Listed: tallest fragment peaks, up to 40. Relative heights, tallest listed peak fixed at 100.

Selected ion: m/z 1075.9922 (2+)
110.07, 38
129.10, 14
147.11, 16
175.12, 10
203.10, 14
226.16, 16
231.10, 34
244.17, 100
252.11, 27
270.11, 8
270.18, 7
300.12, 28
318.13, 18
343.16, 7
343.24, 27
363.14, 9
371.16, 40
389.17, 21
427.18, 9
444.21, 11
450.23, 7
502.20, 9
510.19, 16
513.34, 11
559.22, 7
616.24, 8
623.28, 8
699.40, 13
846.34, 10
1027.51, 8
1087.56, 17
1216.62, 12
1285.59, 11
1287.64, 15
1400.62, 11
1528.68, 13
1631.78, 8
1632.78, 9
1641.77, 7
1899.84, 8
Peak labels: 147.11 = y1 | 244.17 = y2 | 343.24 = y3 | 513.34 = y5 | 699.40 = y7 | 1087.56 = y11 | 1216.62 = y12 | 1287.64 = y13 | 1631.78 = y17 | 231.10 = b2 | 318.13 = b3 | 389.17 = b4 | 129.10 = y1-H2O | 226.16 = y2-H2O | 300.12 = b3-H2O | 371.16 = b4-H2O | 502.20 = b5-H2O | 559.22 = b6-H2O | 616.24 = b7-H2O | 846.34 = b9-H2O | 203.10 = a2 | 270.18 = internal AVV | 1632.78 = y17 isotope
Best candidate: TESAMGGTEAESTAEGEAVVPK
How sure: 99%
Formula: C87H143N23O38S
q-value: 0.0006
Residues the ladder does not order: T1-E2, G6-E9, S12-E15, G16-E17, A18-V19

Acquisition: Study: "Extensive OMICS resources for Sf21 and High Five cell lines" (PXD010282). The study covers Spodoptera frugiperda and Trichoplusia ni. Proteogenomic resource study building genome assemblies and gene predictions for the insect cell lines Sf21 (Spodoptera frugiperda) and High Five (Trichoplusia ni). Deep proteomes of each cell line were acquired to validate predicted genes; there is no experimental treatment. Enzymatic digestion was performed using trypsin. Fragment m/z values are singly charged equivalents where a charge could be assigned, and as recorded otherwise.